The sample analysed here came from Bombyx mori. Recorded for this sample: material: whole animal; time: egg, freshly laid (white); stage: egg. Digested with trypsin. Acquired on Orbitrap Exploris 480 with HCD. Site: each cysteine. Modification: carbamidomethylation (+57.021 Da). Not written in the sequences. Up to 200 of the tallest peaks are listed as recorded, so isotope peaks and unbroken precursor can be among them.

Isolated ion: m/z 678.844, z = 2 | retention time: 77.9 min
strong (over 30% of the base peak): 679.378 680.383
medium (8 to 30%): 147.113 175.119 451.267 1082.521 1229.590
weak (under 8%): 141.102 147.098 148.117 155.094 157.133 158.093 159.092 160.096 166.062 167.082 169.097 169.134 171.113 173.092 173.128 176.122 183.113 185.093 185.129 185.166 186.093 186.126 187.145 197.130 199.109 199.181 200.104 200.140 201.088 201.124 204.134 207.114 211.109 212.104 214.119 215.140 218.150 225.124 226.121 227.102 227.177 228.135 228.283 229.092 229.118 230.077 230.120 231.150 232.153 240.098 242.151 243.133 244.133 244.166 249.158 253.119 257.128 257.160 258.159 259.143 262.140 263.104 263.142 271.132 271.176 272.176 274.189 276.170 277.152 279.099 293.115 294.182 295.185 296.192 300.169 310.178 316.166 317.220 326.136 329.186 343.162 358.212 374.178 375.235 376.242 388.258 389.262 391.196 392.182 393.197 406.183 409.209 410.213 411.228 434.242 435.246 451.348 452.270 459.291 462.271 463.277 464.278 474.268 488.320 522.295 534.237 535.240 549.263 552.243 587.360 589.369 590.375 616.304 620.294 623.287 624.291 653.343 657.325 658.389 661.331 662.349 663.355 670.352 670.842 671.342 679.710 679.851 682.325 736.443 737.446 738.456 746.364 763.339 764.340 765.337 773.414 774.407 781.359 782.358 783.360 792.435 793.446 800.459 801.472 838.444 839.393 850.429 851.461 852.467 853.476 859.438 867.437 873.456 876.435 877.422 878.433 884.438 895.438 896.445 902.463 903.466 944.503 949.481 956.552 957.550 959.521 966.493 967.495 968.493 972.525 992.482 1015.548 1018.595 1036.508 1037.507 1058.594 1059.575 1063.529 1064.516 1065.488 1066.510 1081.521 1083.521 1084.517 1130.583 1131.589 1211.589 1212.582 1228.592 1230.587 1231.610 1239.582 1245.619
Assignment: KFN(deam)DDFTLTVR (confident, 99%)
Chemical formula: C61H93N15O20; Monoisotopic mass: 1355.6721 Da; Explained intensity: 10%; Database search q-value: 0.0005; Protein's organism: Bombyx mori; Stretches of unproven order: none
Fragment matches: 158.093 y1-NH3 | 175.119 y1 | 176.122 y1 M+1 | 257.160 y2-NH3 | 258.159 b2-H2O | 259.143 b2-NH3 | 274.189 y2 | 276.170 b2 | 358.212 y3-NH3 | 374.178 b3-NH3 | 375.235 y3 | 391.196 b3 | 488.320 y4 | 589.369 y5 | 590.375 y5 M+1 | 736.443 y6 | 851.461 y7 | 949.481 y8-NH3 | 966.493 y8 | 1065.488 b9-H2O | 1081.521 y9 | 1228.592 y10